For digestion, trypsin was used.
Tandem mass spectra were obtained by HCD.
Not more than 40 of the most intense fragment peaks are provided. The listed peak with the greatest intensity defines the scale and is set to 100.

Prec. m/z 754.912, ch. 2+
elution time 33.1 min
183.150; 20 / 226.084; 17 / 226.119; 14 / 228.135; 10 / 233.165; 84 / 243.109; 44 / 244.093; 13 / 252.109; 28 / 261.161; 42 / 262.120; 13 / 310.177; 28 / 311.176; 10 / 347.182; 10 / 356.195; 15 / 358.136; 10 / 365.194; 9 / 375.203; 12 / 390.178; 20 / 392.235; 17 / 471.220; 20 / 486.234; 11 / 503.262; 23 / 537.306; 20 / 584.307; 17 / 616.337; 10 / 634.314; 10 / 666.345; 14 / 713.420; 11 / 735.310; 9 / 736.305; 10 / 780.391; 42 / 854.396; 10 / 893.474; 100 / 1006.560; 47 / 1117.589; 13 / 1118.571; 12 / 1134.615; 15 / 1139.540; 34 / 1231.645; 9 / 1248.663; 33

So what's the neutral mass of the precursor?
Mass (neutral) 1507.809 Da, computed as (m/z − 1.00728) × 2.

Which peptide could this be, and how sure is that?
IFNQILNENIYK
Estimated probability: 99%
Competing matches: n/a

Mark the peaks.
m/z 893.474: y7
m/z 233.165: a2
m/z 1006.560: y8
m/z 243.109: int. NQ
m/z 261.161: b2
m/z 780.391: y6
m/z 1248.663: y10
m/z 310.177: y2
m/z 503.262: b4
m/z 471.220: int. LNEN
m/z 390.178: int. FNQ
m/z 537.306: y4
m/z 226.084: int. NE-H2O
m/z 356.195: int. NQI
m/z 1134.615: y9
m/z 666.345: y5
m/z 1117.589: y9-NH3
m/z 244.093: int. NE
m/z 262.120: int. FN
m/z 375.203: b3
m/z 486.234: b4-NH3
m/z 228.135: int. LN
m/z 358.136: int. NEN
m/z 1231.645: y10-NH3

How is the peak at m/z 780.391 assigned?
The annotation at m/z 780.391 is y6, which stands for the last 6 residues (NENIYK), charge 1+.